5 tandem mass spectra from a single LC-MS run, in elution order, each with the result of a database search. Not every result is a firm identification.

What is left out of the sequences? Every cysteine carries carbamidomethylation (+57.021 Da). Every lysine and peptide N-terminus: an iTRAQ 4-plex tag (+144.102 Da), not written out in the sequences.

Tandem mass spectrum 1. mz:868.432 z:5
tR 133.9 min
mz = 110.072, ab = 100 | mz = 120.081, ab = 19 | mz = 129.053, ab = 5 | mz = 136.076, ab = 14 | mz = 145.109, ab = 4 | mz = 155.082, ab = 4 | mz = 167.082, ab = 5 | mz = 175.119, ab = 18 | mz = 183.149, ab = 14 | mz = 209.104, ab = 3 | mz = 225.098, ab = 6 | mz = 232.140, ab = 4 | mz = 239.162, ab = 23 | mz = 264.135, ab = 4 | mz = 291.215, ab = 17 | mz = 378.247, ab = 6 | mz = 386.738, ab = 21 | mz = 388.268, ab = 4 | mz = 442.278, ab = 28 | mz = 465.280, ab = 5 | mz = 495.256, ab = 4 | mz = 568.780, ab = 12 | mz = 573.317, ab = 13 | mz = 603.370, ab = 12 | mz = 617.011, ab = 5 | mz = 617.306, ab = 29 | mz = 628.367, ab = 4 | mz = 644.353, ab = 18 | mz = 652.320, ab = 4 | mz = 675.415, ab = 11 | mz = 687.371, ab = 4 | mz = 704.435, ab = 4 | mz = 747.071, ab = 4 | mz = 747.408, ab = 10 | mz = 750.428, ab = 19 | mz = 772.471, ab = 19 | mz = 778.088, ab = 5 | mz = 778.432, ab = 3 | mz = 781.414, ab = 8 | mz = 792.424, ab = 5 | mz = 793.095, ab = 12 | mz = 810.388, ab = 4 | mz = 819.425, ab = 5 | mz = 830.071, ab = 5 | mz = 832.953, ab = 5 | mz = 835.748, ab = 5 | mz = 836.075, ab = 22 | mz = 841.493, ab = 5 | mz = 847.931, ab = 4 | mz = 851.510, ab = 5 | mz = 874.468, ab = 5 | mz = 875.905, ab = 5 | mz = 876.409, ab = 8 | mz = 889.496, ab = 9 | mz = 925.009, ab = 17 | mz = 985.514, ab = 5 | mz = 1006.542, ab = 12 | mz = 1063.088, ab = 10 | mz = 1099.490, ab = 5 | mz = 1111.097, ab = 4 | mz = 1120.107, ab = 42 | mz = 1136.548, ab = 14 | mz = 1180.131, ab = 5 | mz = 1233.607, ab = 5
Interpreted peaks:
  110.072 Imm-H
  136.076 Imm-Y
  145.109 tag ion
  175.119 y1
  209.104 int. HA
  225.098 int. SH
  232.140 y2
  442.278 y4
  568.780 y10(2+)
  573.317 y5
  603.370 b3
  617.011 b14(3+)
  617.306 y11(2+)
  644.353 y6
  747.071 b17(3+)
  747.408 b17(3+) isotope
  781.414 y7
  810.388 y15-H3PO4(2+)
  832.953 b12(2+)
  875.905 y16-H3PO4(2+)
  876.409 y16-H3PO4(2+) isotope
  889.496 b13(2+)
  925.009 b14(2+)
  1006.542 b15(2+)
  1063.088 b16(2+)
  1111.097 b17-H2O(2+)
  1120.107 b17(2+)
  1136.548 y10
  1180.131 b18-NH3(2+)
  1233.607 y11
Likeliest peptide: EGKPINLSHREDLAYLNHIMVSMS(ph)PPEEHAMPIGR at M+1 (fair, 75%); else EGKPINLSHREDLAYLNHIMVS(ph)MSPPEEHAMPIGR at M+1 (speculative, 25%)
Too few site-determining ions to place the modification firmly.

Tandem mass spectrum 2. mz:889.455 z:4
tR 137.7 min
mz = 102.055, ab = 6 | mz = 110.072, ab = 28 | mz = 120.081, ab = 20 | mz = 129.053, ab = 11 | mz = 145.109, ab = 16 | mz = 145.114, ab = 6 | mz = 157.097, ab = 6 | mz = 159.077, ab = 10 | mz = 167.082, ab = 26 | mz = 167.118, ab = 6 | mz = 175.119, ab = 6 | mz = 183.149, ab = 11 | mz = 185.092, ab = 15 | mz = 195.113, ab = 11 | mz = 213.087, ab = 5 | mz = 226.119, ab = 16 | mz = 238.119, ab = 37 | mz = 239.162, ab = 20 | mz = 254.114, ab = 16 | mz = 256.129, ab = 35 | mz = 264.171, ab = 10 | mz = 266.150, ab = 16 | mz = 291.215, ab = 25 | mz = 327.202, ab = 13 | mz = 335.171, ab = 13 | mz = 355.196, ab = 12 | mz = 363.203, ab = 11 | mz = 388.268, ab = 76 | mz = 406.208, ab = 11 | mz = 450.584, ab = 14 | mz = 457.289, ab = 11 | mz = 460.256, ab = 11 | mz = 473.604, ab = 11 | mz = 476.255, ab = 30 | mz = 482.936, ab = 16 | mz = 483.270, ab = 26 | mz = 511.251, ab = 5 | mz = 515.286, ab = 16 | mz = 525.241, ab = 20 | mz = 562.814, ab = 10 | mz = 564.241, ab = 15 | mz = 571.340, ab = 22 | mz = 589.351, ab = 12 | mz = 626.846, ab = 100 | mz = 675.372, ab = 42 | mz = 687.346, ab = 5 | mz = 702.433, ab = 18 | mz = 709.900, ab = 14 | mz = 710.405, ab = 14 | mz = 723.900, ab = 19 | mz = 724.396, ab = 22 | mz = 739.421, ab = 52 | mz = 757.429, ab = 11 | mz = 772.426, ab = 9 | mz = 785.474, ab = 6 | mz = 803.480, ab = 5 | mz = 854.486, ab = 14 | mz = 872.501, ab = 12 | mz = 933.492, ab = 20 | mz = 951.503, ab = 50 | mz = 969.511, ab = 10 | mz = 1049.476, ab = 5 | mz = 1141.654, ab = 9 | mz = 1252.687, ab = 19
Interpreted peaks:
  110.072 Imm-H
  145.109 tag ion
  157.097 int. SP-CO
  159.077 int. AS
  167.082 int. SP-H2O
  167.118 int. PP-CO
  185.092 int. SP
  195.113 int. PP
  213.087 int. PN(deam)
  226.119 int. QP
  238.119 int. PAS-H2O
  256.129 int. PAS
  266.150 int. PPA
  291.215 y1
  355.196 int. PSAV
  363.203 int. PPPA
  388.268 y2
  457.289 y3-H2O
  460.256 int. PPPPA
  476.255 y8-H2O(2+)
  562.814 b9(2+)
  571.340 b4-H2O
  589.351 b4
  626.846 b10(2+)
  675.372 b11(2+)
  702.433 b5
  723.900 b12(2+)
  724.396 b12(2+) isotope
  739.421 y6-H2O
  757.429 y6
  772.426 b13(2+)
  785.474 b6-H2O
  803.480 b6
  872.501 b7-H2O
  951.503 y8-H2O
  969.511 y8
  1252.687 b10
Likeliest peptide: LMSLLTSPHQPPPPPPASAS(ph)PSAVPN(deam)GPQSPK at M+1 (good, 85%)
Monoisotopic mass: 3552.7931 Da

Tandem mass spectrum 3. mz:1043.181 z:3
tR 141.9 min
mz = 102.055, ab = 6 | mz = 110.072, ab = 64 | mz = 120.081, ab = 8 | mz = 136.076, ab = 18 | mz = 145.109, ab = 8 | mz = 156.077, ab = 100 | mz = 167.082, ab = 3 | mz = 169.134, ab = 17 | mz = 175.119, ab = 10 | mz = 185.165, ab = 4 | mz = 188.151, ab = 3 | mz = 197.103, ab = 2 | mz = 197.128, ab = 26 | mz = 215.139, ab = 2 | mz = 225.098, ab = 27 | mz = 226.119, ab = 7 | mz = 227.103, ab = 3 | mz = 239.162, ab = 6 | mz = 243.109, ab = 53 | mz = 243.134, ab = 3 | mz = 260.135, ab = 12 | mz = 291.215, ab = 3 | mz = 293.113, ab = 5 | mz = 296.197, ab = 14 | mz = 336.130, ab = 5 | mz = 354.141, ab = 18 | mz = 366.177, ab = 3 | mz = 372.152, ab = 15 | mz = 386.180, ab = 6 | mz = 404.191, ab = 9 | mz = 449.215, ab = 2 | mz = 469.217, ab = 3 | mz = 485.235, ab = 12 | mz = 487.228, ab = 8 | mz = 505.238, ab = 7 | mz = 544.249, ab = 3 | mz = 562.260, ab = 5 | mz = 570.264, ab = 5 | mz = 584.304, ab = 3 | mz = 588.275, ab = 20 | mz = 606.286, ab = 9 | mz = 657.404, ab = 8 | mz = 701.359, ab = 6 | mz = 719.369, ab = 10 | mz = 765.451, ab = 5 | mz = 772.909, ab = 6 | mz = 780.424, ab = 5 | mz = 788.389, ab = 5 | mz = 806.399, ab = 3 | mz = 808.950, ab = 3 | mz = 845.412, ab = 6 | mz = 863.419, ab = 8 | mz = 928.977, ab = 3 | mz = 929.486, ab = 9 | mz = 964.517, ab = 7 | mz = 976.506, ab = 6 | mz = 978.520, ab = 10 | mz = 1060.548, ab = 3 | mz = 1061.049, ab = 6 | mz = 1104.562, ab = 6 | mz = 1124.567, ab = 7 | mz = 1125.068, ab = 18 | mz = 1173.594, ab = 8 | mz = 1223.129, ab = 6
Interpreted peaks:
  102.055 Imm-E
  110.072 Imm-H
  136.076 Imm-Y
  145.109 tag ion
  156.077 y1
  169.134 int. PV-CO
  197.128 int. PV
  215.139 int. TL
  225.098 y2-H2O
  227.103 int. EP
  243.109 y2
  243.134 int. IE
  260.135 b1
  293.113 int. YE
  296.197 int. PVV
  354.141 y3-H2O
  372.152 y3
  386.180 b3-H2O
  404.191 b3
  485.235 y4
  487.228 b4-H2O
  505.238 b4
  584.304 y5
  588.275 b5-H2O
  606.286 b5
  701.359 b6-H2O
  719.369 b6
  772.909 b14(2+)
  780.424 y7
  788.389 b7-H2O
  806.399 b7
  845.412 b8-H2O
  863.419 b8
  928.977 b18-H3PO4(2+)
  929.486 b18-H3PO4(2+) isotope
  976.506 b9
  978.520 b19-H3PO4(2+)
  1104.562 b10
  1124.567 b21-H3PO4(2+)
  1125.068 b21-H3PO4(2+) isotope
Likeliest peptide: DGSTTLSGIQLGNRVSS(ph)GVYEPVVIESH at M+2 (tentative, 50%); else DGSTTLSGIQLGNRVS(ph)SGVYEPVVIESH at M+2 (tentative, 45%)
Too few site-determining ions to place the modification firmly.

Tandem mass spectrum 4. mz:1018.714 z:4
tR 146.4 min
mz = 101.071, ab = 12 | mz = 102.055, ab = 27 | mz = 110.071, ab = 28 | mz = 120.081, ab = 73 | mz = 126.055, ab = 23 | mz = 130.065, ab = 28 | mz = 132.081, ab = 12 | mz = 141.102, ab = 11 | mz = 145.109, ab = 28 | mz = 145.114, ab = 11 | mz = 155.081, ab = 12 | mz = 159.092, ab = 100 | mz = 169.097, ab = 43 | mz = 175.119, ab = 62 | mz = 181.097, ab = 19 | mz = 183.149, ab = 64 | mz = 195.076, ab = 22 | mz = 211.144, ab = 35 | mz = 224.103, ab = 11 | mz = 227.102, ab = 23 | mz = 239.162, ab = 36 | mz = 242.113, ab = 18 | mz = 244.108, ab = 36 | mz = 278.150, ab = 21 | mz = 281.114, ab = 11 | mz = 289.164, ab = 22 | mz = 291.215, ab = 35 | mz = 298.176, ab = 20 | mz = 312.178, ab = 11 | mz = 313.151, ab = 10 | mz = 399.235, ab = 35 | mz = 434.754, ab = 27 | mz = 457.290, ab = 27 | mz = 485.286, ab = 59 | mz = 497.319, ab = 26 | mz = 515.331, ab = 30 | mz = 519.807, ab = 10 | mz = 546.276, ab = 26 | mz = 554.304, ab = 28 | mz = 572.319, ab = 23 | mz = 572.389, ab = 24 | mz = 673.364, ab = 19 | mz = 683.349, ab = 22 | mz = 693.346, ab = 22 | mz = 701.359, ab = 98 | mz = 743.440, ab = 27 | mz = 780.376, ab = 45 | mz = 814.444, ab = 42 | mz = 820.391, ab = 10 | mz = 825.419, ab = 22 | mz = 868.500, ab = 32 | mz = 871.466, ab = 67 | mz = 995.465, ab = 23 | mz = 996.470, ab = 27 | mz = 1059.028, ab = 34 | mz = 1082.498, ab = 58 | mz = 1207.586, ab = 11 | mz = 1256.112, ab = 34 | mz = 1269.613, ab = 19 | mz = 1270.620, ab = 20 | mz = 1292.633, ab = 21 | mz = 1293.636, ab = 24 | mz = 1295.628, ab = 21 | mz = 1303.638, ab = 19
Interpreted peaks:
  101.071 Imm-Q
  102.055 Imm-E
  110.071 Imm-H
  120.081 Imm-F
  145.109 tag ion
  159.092 Imm-W
  175.119 y1
  183.149 int. PL-CO
  211.144 int. PL
  227.102 int. PE
  244.108 int. GW
  289.164 b2
  298.176 int. PLS
  312.178 y2
  457.290 a4
  485.286 b4
  546.276 y4
  554.304 b5-H2O
  572.319 b5
  673.364 a6
  683.349 b6-H2O
  693.346 y5
  701.359 b6
  780.376 y6
  814.444 b7
  871.466 b8
  995.465 y8
  996.470 y8 isotope
  1059.028 y20(2+)
  1082.498 y9
  1269.613 b11-H3PO4
  1270.620 b11-H3PO4 isotope
  1292.633 y11
  1293.636 y11 isotope
  1303.638 y25-H3PO4(2+)
Likeliest peptide: GSPVSEIGWET(ph)PPPES(ph)PRLGGGSAEPLSSQSFSFHR at M+1 (good, 85%)
Monoisotopic mass: 4069.8370 Da

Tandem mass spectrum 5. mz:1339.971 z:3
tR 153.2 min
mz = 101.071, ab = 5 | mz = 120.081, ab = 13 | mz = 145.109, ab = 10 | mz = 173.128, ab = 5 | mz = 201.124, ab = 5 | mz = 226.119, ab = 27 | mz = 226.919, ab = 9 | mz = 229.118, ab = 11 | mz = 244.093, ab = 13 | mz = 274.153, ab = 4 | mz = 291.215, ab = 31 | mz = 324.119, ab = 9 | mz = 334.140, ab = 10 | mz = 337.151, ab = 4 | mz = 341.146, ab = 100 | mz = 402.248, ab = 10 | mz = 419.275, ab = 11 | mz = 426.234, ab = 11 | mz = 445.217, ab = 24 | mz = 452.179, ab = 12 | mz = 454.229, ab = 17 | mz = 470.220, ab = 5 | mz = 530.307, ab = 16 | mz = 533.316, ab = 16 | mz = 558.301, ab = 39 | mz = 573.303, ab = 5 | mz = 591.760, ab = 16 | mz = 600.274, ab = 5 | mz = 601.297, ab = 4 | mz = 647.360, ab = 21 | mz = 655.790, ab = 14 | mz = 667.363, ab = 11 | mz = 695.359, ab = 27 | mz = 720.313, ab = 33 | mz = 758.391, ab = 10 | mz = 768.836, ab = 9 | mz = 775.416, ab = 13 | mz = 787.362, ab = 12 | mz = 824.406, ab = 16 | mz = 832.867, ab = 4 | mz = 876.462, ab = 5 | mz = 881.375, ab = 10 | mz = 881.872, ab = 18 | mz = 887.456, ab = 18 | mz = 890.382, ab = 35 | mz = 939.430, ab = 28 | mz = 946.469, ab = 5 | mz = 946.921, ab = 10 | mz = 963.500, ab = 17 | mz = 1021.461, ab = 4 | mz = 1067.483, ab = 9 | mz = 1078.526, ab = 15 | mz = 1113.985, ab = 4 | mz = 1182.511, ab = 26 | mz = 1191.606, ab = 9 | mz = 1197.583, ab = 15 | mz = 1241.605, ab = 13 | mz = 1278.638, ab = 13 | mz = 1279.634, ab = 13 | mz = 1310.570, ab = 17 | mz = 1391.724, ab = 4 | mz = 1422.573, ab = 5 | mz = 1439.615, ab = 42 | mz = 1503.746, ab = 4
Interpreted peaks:
  101.071 Imm-Q
  120.081 Imm-F
  145.109 tag ion
  173.128 int. TV-CO
  201.124 int. TV
  226.119 int. PQ
  229.118 int. DL
  244.093 int. DQ
  274.153 b1
  291.215 y1
  334.140 int. FAD
  341.146 int. PQD
  402.248 y2-NH3
  419.275 y2
  445.217 b3
  454.229 int. PQDL
  470.220 b7(2+)
  530.307 a4
  533.316 y3
  558.301 b4
  591.760 b9(2+)
  601.297 int. PQDLF
  647.360 y4
  655.790 b10(2+)
  667.363 a5
  695.359 b5
  720.313 b11(2+)
  758.391 y5-NH3
  768.836 b12(2+)
  775.416 y5
  824.406 b6
  832.867 b13(2+)
  876.462 y6
  881.375 b14-H2O(2+)
  881.872 b14-NH3(2+)
  887.456 y15-H2O(2+)
  890.382 b14(2+)
  939.430 b7
  946.469 y7-NH3
  946.921 b15(2+)
  963.500 y7
  1067.483 b8
  1078.526 y8
  1182.511 b9
  1191.606 y9
  1278.638 y10
  1279.634 y10 isotope
  1310.570 b10
  1391.724 y11
  1422.573 b11-NH3
  1439.615 b11
  1503.746 y12-NH3
Likeliest peptide: ENGIHEDQDQEPQDLFADATVELSLDSTQNNQK at M+1 (firm, 99%)
Monoisotopic mass: 4015.8763 Da

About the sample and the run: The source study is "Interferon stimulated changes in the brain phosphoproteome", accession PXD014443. The sample is from Mus musculus. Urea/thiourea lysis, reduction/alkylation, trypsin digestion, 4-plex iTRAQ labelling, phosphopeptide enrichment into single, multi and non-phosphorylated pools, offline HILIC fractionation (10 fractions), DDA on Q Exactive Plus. The sample: material: primary astrocytes; extract: singly phosphorylated peptides; fraction: 2. Enzyme: trypsin.